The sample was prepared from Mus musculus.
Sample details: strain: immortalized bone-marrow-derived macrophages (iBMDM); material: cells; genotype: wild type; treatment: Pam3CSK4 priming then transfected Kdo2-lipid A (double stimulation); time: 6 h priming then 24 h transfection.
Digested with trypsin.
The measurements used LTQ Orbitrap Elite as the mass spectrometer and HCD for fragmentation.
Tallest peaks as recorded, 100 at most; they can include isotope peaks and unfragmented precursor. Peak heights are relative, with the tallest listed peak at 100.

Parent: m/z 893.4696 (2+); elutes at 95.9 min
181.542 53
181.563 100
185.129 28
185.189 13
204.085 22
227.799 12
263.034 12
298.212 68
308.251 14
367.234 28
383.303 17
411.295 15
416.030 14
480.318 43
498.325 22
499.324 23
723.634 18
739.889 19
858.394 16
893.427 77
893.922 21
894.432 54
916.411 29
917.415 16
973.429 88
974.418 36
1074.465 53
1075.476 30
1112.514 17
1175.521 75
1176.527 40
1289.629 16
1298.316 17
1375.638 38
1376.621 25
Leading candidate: LALLSLTTGGTAEM(ox)YTK
Assignment confidence: 99%
Chemical formula: C78H132N18O27S; Calculated monoisotopic mass: 1784.9230 Da; Mass error: +0.9 ppm; Explained intensity: 48%; Cleavages seen: 8 of 16; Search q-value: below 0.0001; Measured neutral mass: 1784.925 Da; Residues the ladder does not order: L1-A2, G10-K17
Fragment assignments: 916.411 is y8 | 973.429 is y9 | 1074.465 is y10 | 1175.521 is y11 | 1375.638 is y13 | 185.129 is b2 | 298.212 is b3 | 411.295 is b4 | 498.325 is b5 | 480.318 is b5-H2O | 383.303 is a4 | 917.415 is y8 isotope | 1075.476 is y10 isotope | 1176.527 is y11 isotope